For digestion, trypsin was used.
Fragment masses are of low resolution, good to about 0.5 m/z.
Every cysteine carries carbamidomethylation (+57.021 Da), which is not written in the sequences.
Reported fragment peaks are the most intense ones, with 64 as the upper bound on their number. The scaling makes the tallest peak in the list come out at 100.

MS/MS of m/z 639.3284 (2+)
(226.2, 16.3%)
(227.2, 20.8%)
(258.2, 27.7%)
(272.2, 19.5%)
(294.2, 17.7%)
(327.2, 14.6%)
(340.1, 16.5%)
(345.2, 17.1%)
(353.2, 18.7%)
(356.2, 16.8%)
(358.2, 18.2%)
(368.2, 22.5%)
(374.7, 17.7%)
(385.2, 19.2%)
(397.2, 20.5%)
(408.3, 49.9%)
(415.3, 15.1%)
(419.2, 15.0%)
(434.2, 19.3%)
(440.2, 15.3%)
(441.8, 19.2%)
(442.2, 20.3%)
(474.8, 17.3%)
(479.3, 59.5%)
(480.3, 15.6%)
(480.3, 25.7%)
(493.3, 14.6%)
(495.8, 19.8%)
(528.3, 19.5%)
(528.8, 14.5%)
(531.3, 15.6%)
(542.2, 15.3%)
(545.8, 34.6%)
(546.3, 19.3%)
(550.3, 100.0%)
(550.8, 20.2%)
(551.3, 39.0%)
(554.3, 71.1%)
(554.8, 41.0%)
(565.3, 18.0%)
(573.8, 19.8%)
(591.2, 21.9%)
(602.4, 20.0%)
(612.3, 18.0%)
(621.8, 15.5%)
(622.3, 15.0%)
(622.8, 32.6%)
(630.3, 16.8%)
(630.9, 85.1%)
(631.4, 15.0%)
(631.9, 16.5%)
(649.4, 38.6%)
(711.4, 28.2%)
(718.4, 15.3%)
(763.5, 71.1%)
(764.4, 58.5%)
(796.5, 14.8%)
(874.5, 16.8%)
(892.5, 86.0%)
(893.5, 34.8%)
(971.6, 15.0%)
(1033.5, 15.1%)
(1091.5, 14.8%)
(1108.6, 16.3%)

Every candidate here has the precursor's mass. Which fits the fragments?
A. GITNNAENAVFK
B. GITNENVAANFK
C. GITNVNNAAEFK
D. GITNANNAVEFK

It's B: GITNENVAANFK. Matched b and y ion counts: 4 for A, 9 for B, 7 for C and 4 for D.

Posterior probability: 99%
Assignments: 550.3: y5, 892.5: y8, 554.3: y10(2+), 763.5: y7, 479.3: y4, 408.3: y3, 649.4: y6, 893.5: y8 13C, 711.4: b7-17, 368.2: b4-18, 272.2: b3, 358.2: a4, 612.3: b6-17, 294.2: y2, 630.3: precursor-18(2+), 874.5: y8-18, 480.3: y4 13C